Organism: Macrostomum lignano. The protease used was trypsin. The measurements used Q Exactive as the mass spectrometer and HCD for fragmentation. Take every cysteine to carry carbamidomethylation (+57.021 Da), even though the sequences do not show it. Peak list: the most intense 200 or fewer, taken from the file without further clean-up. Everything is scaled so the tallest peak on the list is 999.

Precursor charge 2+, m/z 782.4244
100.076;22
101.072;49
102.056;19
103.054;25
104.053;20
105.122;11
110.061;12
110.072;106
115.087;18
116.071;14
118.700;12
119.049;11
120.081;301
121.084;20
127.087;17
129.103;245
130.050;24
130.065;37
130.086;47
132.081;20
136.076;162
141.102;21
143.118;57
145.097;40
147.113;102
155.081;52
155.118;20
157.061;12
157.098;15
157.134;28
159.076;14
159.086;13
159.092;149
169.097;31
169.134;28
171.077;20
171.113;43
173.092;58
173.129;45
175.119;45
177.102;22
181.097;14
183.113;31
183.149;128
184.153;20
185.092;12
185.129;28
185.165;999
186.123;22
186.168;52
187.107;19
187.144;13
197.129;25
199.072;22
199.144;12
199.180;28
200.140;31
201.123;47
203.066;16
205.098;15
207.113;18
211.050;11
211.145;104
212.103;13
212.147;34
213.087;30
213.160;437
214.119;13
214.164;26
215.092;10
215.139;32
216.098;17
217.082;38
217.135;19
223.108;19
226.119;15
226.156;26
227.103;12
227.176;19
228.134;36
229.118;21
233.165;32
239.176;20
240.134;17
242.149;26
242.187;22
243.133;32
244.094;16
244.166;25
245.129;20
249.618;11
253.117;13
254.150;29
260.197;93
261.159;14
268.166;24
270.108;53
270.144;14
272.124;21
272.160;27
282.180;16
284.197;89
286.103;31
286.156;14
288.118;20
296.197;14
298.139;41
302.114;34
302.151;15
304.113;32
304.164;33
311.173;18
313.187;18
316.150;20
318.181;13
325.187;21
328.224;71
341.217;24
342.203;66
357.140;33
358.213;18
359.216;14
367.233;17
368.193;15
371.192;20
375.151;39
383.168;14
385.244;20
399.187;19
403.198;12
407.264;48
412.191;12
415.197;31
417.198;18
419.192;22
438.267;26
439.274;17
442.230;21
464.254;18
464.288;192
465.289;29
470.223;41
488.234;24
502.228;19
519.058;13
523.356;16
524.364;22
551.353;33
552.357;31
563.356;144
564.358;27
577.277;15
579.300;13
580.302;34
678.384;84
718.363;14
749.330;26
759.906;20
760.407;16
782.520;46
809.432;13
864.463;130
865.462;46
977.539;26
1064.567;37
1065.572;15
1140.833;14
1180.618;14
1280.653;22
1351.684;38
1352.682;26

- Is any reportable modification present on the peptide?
  No.

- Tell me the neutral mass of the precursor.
  1562.834 Da; that is (m/z − 1.00728) times 2.

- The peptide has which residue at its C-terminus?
  K, lysine.

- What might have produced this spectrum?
  IVATDSLWDVGFLK [0.99]

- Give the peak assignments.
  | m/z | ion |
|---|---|
| 120.081 | F immonium |
| 121.084 | F immonium 13C |
| 129.103 | y1-H2O+ |
| 130.086 | y1-NH3+ |
| 143.118 | int VA-CO |
| 145.097 | int AT-CO |
| 147.113 | y1+ |
| 155.081 | int AT-H2O |
| 157.098 | int VG |
| 159.092 | W immonium |
| 171.113 | int VA |
| 173.092 | int AT |
| 173.129 | int SL-CO |
| 177.102 | int GF-CO |
| 183.113 | int SL-H2O |
| 185.165 | a2+ |
| 186.168 | a2+ 13C |
| 199.072 | int TD-H2O |
| 201.123 | int SL |
| 203.066 | int DS |
| 205.098 | int GF |
| 213.160 | b2+ |
| 214.164 | b2+ 13C |
| 217.082 | int TD |
| 233.165 | int FL-CO |
| 242.187 | y2-H2O+ |
| 254.150 | int VAT-H2O |
| 260.197 | y2+ |
| 261.159 | int FL |
| 270.108 | int ATD-H2O |
| 272.124 | int DVG |
| 272.160 | int VAT |
| 284.197 | b3+ |
| 286.103 | int TDS-H2O |
| 288.118 | int ATD |
| 298.139 | int DSL-H2O |
| 302.114 | int WD |
| 304.113 | int TDS |
| 304.164 | int VGF |
| 316.150 | int DSL |
| 318.181 | int GFL |
| 367.233 | b4-H2O+ |
| 375.151 | int ATDS |
| 385.244 | b4+ |
| 407.264 | y3+ |
| 415.197 | int LWD |
| 417.198 | int TDSL |
| 419.192 | int DVGF |
| 464.288 | y4+ |
| 465.289 | y4+ 13C |
| 502.228 | int DSLW |
| 563.356 | y5+ |
| 564.358 | y5+ 13C |
| 678.384 | y6+ |
| 864.463 | y7+ |
| 865.462 | y7+ 13C |
| 977.539 | y8+ |
| 1280.653 | y11+ |
| 1351.684 | y12+ |
| 1352.682 | y12+ 13C |

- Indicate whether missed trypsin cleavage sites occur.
  Count: 0.

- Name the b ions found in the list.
  b2, b3 and b4.

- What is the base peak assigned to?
  The ion a2+ accounts for m/z 185.165: the first 2 residues (IV), charge 1+, minus CO.

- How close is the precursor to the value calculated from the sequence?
  Expected m/z 782.4245; deviation -0.1 ppm.